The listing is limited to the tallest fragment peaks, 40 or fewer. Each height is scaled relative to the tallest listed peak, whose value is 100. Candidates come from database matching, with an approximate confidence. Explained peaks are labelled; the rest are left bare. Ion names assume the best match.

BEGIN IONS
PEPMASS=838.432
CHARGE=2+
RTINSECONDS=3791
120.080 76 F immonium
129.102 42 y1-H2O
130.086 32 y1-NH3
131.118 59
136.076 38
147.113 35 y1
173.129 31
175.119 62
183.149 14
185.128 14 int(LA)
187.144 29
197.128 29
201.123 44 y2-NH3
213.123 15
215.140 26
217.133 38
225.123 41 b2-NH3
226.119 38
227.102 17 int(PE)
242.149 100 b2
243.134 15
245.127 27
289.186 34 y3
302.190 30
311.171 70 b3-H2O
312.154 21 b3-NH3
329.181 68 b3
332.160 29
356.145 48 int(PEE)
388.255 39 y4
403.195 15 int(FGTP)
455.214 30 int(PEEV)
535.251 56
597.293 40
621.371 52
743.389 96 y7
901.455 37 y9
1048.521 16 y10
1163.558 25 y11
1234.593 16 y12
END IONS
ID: IQSLADFGTPEEVAAK - 99%
Mods: none
Calculated mass: 1674.8465 Da
Matched intensity: 59%
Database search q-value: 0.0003
Organism: Phaeodactylum tricornutum
Precursor neutral mass: 1674.849 Da
Residues the ladder does not order: I1-Q2, G8-T9, P10-E12

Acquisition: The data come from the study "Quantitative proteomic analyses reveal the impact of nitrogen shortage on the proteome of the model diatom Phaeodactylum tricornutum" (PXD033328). The analysed material came from Phaeodactylum tricornutum. The digest was prepared with trypsin. Spectra were acquired by HCD fragmentation; the instrument was Q Exactive HF.